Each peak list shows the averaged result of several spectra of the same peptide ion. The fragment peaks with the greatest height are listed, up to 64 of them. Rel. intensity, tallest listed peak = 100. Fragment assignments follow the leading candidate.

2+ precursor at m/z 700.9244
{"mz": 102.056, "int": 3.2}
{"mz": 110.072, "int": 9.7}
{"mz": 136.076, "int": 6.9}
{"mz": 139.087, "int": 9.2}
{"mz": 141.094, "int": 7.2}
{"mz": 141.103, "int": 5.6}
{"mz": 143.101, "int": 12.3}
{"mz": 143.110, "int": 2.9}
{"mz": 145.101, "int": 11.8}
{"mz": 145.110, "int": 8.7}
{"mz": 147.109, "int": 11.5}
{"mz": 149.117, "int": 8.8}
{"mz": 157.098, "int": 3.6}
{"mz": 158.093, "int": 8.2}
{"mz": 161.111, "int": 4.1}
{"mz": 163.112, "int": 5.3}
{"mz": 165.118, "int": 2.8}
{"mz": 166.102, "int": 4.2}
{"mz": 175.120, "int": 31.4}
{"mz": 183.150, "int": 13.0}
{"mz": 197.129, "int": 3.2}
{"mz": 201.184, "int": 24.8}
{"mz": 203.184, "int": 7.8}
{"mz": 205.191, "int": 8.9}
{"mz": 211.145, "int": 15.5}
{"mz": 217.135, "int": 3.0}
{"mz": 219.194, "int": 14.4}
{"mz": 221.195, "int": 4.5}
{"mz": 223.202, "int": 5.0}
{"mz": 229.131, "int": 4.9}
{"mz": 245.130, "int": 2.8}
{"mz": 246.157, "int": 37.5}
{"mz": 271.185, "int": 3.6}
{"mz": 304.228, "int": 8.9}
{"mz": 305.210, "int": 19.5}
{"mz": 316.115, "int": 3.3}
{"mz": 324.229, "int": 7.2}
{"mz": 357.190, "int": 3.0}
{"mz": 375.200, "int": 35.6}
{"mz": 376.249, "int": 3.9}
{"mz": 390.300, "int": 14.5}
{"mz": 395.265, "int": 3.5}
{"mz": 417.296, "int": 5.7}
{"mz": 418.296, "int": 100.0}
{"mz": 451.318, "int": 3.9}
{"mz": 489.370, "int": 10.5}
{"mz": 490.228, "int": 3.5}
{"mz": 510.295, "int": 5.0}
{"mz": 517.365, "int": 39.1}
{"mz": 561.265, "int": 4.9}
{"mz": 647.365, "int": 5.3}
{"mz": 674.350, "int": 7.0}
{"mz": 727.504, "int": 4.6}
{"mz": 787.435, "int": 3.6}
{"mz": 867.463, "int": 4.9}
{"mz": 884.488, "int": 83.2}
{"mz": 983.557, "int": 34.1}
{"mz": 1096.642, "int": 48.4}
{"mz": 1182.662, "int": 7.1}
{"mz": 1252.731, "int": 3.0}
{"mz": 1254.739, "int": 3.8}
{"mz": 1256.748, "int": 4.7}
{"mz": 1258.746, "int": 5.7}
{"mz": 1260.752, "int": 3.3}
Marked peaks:
mz,ion
175.120,y1
246.157,y2
375.200,y3
490.228,y4
561.265,y5
674.350,y6
787.435,y7
884.488,y8
983.557,y9
418.296,b1
517.365,b2
727.504,b4
158.093,y1-17
229.131,y2-17
357.190,y3-18
867.463,y8-17
390.300,a1
489.370,a2
183.150,internal-PI-28
197.129,internal-VP
211.145,internal-PI
316.115,internal-ADE
324.229,internal-PII
395.265,internal-PIIA
510.295,internal-PIIAD
102.056,E immonium
305.210,intact tag
Plausible peptides:
* (+304.21)-LVPIIADEAR (confidence 99%)
Monoisotopic mass: 1399.8342 Da
Backbone bonds with an ion: 9 of 9
Organism: Escherichia coli
Order not shown by the fragments: none

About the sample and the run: Biological source: Escherichia coli. Fragmentation = HCD.